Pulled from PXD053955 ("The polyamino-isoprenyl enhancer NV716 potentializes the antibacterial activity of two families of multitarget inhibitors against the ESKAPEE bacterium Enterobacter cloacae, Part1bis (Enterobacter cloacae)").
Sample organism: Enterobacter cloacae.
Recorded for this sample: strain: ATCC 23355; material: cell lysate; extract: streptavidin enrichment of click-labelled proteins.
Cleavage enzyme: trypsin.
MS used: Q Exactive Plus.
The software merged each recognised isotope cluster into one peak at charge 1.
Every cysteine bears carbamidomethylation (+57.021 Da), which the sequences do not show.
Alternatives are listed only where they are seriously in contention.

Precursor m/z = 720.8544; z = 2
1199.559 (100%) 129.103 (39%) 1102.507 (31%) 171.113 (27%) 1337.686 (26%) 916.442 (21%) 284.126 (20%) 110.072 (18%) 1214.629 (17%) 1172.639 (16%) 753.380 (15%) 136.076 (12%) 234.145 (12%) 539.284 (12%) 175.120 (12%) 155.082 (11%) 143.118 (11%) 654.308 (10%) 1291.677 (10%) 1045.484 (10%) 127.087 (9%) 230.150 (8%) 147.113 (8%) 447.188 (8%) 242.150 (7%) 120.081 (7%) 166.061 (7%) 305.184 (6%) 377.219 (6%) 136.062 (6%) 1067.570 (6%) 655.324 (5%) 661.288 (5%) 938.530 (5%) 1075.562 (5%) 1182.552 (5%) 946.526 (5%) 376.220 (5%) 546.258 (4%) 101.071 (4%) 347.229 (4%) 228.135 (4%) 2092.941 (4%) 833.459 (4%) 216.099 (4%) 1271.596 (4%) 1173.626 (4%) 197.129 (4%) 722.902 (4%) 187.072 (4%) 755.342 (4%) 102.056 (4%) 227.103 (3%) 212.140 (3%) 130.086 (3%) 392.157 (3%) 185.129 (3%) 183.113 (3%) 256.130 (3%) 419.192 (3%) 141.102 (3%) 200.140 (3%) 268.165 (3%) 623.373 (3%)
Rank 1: LGAPGEYVDYAASK, firm, 99%
Chemical formula: C65H97N15O22 | Mass error: +0.7 ppm | Intensity explained: 62% | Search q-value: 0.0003 | Neutral mass: 1439.694 Da
Peak assignments: immonium E = 102.056, PG-CO internal = 127.087, y1-H2O = 129.103, y1-NH3 = 130.086, immonium Y = 136.076, a2 = 143.118, y1 = 147.113, PG internal = 155.082, b2 = 171.113, GE internal = 187.072, y2 = 234.145, b3 = 242.150, PGE internal = 284.126, y3 = 305.184, y4 = 376.220, PGEY internal = 447.188, y5 = 539.284, PGEYV internal = 546.258, y6 = 654.308, PGEYVD internal = 661.288, y7 = 753.380, y8 = 916.442, y9 = 1045.484, y10 = 1102.507, y11 = 1199.559